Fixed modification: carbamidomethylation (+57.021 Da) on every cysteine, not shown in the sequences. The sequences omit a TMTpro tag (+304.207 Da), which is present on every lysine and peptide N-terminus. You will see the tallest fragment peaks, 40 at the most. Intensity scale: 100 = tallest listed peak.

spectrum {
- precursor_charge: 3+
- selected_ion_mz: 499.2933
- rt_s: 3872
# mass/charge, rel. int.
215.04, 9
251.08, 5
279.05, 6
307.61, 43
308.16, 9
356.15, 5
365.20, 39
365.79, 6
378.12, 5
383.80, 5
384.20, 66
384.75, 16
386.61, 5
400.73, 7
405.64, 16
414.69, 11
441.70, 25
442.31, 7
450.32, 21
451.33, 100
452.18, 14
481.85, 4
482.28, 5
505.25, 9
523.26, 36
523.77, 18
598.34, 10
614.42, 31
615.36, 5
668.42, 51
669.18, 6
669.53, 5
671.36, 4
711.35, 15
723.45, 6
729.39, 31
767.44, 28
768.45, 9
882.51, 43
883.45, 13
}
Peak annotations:
y2(2+): 307.61
y3(2+): 365.20
b4(2+): 384.20
y4(2+): 414.69
b5(2+): 441.70
y1: 451.33
y1 iso1: 452.18
b2: 505.25
b6(2+): 523.26
y2: 614.42
y2 iso1: 615.36
b3: 668.42
y3-H2O: 711.35
y3: 729.39
b4: 767.44
b4 iso1: 768.45
b5: 882.51
b5 iso1: 883.45
Interpretation: VTYVDYK 99%
Molecular formula: C58[13C]14H112N10[15N]4O19; Precursor error: +0.1 ppm; Intensity explained: 76%; Cleavages seen: 5 of 6; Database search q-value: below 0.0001; Protein: Small ribosomal subunit protein bS18 (rpsR, A0A291QC60); Organism: Streptomyces formicae; Observed mass: 1494.858 Da; Order not fixed by the main ion series: V1-T2

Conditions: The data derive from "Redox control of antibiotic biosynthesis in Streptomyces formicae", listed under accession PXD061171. Taxonomy: Streptomyces formicae. Conditions of this sample: material: whole-cell biomass; medium: SFM agar; time: 5 days growth. Proteins were cut into peptides with trypsin. Fragmentation: CID; instrument: Orbitrap Eclipse. Fragment tolerance: 0.5 m/z.